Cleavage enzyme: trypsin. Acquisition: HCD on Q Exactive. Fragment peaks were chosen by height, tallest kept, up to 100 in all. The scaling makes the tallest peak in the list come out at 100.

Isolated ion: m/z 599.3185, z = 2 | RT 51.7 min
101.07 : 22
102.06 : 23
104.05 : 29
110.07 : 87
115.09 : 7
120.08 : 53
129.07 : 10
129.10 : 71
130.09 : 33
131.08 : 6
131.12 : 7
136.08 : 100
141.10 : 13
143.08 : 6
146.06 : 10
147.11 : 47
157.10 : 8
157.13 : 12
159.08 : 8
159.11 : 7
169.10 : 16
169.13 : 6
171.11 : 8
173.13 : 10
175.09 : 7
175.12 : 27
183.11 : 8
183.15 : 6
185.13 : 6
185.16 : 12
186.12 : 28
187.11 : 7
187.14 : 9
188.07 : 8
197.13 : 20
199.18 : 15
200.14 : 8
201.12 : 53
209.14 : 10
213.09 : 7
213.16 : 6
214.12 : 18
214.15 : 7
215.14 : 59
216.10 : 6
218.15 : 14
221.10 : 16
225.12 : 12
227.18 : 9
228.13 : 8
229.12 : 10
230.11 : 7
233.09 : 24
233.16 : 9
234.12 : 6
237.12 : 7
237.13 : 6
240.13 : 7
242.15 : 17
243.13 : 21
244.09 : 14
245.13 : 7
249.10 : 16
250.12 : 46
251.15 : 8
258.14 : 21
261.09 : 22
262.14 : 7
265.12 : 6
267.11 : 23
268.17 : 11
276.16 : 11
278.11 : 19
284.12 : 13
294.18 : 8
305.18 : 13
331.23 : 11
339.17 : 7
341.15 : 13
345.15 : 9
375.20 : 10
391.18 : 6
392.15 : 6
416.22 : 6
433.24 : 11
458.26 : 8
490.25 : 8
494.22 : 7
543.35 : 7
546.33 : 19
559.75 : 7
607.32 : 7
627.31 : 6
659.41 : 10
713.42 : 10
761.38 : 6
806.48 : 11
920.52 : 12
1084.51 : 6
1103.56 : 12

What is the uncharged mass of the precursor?
Computed: 1196.622 Da. Method: (m/z − 1.00728) × 2.

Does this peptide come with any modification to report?
No, none.

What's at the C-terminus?
K (lysine).

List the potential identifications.
NYNFIIQSAK [firm]

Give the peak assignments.
147.11  y1
218.15  y2
305.18  y3
433.24  y4
546.33  y5
659.41  y6
806.48  y7
920.52  y8
278.11  b2
392.15  b3
129.10  y1-H2O
130.09  y1-NH3
200.14  y2-H2O
201.12  y2-NH3
416.22  y4-NH3
261.09  b2-NH3
250.12  a2
375.20  internal NFI
101.07  imm. Q
120.08  imm. F
136.08  imm. Y

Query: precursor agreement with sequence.
Theory gives m/z 599.3168; the error is then +2.9 ppm.

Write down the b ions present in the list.
b2 and b3.

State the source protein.
Inhibitor of nuclear factor kappa-B kinase subunit beta (IKKbeta, Q9VEZ5), residues 565 to 574.

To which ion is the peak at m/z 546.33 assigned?
What appears at m/z 546.33 is y5, namely the last 5 residues (IQSAK), charge 1+.